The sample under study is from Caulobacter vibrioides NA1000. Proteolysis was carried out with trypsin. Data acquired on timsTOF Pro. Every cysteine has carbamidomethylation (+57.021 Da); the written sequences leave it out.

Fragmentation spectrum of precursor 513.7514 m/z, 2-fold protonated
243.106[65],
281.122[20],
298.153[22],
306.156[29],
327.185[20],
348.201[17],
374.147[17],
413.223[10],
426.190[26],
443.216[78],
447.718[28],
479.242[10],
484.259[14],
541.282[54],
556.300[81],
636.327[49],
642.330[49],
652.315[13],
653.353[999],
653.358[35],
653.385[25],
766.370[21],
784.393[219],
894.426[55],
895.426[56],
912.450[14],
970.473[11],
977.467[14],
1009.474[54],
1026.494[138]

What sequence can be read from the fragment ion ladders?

Precursor at m/z 513.7514 and 2+, hence neutral mass 1025.488 Da.

y ladder from the C-terminus, baseline water + proton = 19.018:
y2 306.156: +287.138 = tentatively M + R, or T + W, order unknown
y3 443.216: +137.060 = H
y4 556.300: +113.084 = L/I
y5 653.353: +97.053 = P
y6 784.393: +131.040 = M
y7 912.450: +128.057 = Q
Taking the last y ion from MH+ leaves 114.05 = a mass that would fit N, or G + G

b ions in order from the N-terminus, measured from a proton (1.007):
b? 243.106: +242.099 = tentatively N + Q, order unknown
b? 374.147: +131.041 = M

From these steps alone: {114.05}QMPLH{287.138}. Read L as L or I.

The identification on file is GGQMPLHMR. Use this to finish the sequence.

114.05: GG, 114.043 by calculation
287.138: MR, 287.142 by calculation
The peptide's calculated mass is 1025.490 Da.

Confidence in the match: confident, 99%
Ions assigned: y2+ = 306.16; y3+ = 443.22; y4+ = 556.30; y5+ = 653.35; y6+ = 784.39; y7+ = 912.45; b3+ = 243.11; b4+ = 374.15; y3-NH3+ = 426.19; y5-NH3+ = 636.33; y7-NH3+ = 895.43; parent+ = 1026.49; PLH internal = 348.20; MPLH internal = 479.24